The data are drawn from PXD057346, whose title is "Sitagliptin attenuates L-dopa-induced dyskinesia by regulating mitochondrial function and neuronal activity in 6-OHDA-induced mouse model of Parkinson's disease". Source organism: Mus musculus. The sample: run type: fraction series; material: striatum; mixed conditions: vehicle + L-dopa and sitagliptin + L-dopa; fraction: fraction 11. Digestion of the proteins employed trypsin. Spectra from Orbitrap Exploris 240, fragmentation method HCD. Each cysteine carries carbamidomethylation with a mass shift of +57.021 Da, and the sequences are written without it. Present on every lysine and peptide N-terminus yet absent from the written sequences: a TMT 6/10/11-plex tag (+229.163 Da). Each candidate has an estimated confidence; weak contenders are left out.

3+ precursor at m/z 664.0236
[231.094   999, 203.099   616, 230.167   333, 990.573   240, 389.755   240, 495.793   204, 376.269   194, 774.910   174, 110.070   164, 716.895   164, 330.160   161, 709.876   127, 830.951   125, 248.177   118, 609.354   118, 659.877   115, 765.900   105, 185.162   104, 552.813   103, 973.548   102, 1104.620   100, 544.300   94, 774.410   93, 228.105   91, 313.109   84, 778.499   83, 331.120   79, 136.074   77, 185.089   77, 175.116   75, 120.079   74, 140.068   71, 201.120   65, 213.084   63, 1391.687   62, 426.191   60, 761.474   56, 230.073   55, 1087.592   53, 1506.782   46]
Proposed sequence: MPEWIGGESELRK
How sure: probable, 90%
Molecular formula: C83[13C]8H146N20[15N]2O25S
Explained intensity: 20%
Backbone bonds with an ion: 4 of 12
Protein: Josephin-1 (Josd1, Q9DBJ6)
Organism: Mus musculus
Order not fixed by the main ion series: M1-W4, E8-R12
What each peak is:
376.269 → y1
495.793 → y6(2+)
544.300 → y8-17(2+)
552.813 → y8(2+)
609.354 → y9(2+)
973.548 → y6-17
990.573 → y6
1087.592 → y8-17
1104.620 → y8